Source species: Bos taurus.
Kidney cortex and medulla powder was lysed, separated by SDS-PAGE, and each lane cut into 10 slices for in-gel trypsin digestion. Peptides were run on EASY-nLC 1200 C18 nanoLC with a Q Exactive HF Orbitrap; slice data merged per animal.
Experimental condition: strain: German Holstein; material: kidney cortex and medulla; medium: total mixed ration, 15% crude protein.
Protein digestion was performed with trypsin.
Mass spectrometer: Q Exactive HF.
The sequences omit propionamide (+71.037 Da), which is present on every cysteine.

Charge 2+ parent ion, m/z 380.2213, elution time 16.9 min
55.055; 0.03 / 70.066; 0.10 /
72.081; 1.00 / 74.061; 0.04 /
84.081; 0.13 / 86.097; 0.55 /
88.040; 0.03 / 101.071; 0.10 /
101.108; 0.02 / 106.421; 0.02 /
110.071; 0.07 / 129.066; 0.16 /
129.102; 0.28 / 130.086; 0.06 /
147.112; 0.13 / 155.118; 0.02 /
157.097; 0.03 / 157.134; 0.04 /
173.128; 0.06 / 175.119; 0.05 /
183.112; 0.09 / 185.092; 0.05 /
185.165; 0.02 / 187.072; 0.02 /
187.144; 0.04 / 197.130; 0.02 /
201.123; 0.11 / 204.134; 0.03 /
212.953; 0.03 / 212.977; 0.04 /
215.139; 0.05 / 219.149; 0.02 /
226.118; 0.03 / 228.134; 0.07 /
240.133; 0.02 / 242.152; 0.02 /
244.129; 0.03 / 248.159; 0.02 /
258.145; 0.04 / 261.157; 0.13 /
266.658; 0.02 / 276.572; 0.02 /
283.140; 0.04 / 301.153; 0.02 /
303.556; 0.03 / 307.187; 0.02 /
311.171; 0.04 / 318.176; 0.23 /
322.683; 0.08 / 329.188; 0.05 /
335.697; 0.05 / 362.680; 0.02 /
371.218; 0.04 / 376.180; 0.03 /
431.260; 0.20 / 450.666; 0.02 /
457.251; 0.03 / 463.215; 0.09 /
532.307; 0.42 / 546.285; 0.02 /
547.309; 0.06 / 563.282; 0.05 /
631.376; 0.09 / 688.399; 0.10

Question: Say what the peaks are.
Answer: 72.08 V immonium, 74.06 T immonium, 84.08 K-NH3 immonium, 86.10 L/I immonium, 101.07 a2, 101.11 K immonium, 129.07 b2, 129.10 y1-H2O, 130.09 y1-NH3, 147.11 y1, 157.10 int. GV, 173.13 int. VT-CO, 183.11 int. VT-H2O, 187.14 int. TL-CO, 197.13 int. TL-H2O, 201.12 int. VT, 215.14 int. TL, 228.13 b3, 244.13 y2-NH3, 258.15 y5-NH3^2+, 261.16 y2, 266.66 y5^2+, 301.15 y3-NH3, 307.19 y6-H2O^2+, 311.17 b4-H2O, 318.18 y3, 335.70 y7-H2O^2+, 371.22 p-H2O^2+, 431.26 y4, 532.31 y5, 631.38 y6, 688.40 y7

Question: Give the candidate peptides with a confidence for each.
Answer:
1) AGVTLGNK	high, 99%

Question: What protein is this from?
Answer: Sorbitol dehydrogenase (SORD, Q58D31), residues 167 to 174.

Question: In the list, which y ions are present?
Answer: y1, y2, y3, y4, y5, y6 and y7.

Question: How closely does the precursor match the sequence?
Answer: From the calculated m/z, 380.2216, an error of -0.8 ppm follows.

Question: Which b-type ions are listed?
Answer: b2 and b3.